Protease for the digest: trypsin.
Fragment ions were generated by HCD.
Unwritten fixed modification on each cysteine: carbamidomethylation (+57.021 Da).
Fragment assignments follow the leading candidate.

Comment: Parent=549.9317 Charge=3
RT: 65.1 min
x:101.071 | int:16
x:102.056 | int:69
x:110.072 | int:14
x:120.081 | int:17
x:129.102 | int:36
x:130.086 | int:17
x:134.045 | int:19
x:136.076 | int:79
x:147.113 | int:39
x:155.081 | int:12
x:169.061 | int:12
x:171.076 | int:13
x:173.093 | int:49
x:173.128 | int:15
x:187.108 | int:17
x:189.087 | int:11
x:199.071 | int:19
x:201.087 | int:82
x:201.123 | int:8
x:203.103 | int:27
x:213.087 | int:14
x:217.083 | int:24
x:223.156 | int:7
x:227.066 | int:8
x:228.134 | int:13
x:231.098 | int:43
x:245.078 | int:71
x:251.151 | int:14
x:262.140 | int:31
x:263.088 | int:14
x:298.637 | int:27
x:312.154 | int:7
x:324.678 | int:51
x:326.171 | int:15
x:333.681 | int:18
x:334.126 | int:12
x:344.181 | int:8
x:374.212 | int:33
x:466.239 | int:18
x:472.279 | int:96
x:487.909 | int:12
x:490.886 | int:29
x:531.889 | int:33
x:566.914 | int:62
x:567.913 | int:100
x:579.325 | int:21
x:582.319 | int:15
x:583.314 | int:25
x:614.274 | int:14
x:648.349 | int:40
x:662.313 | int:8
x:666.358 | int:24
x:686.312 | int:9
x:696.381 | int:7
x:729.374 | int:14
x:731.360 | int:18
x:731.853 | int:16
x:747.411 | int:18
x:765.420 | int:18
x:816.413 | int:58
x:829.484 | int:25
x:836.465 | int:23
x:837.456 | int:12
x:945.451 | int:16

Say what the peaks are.
147.113 = y1+, 262.140 = y2+, 472.279 = y4+, 729.374 = y6+, 816.413 = y7+, 945.451 = y8+, 231.098 = b2+, 344.181 = b3+, 129.102 = y1-H2O+, 130.086 = y1-NH3+, 582.319 = y5-H2O+, 583.314 = y5-NH3+, 213.087 = b2-H2O+, 326.171 = b3-H2O+, 614.274 = b6-H2O+, 686.312 = b7-NH3+, 203.103 = a2+, 101.071 = Imm-Q, 102.056 = Imm-E

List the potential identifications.
TELNSSAESEQPLDK
Posterior probability: 99%
Other contenders: none

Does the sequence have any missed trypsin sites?
Missed sites: 0.

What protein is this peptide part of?
PAX3- and PAX7-binding protein 1 (PAXBP1, Q9Y5B6), residues 150 to 164.